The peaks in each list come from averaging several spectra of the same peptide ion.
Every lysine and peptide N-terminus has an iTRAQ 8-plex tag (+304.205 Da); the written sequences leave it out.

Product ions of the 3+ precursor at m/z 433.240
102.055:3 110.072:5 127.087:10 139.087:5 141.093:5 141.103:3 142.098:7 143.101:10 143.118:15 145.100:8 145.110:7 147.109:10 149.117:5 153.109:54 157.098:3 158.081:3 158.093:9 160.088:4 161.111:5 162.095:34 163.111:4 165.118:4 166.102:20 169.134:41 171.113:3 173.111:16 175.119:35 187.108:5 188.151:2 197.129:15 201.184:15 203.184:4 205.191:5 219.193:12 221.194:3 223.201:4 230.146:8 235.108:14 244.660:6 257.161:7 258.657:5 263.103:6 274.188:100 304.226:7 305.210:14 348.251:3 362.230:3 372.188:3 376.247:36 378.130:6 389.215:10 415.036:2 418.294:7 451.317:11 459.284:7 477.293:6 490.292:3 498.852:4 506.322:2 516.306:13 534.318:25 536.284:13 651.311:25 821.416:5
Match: ATGIDFDVR
Assignment confidence: 99%
Could also be: none found
Intensity explained: 48%
Cleavages seen: 8 of 8
Protein match: NADH-quinone oxidoreductase subunit C/D (nuoC, P33599)
Peaks accounted for:
143.118,internal GI-CO
158.093,y1-NH3+
171.113,internal GI
175.119,y1+
235.108,internal DF-CO
257.161,y2-NH3+
263.103,internal DF
274.188,y2+
305.210,intact tag
372.188,y3-NH3+
376.247,b1+
378.130,internal DFD
389.215,y3+
459.284,b2-H2O+
477.293,b2+
506.322,a3+
516.306,b3-H2O+
534.318,b3+
536.284,y4+
651.311,y5+
821.416,y7+

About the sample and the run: The specimen is from Escherichia coli. Fragmented by HCD.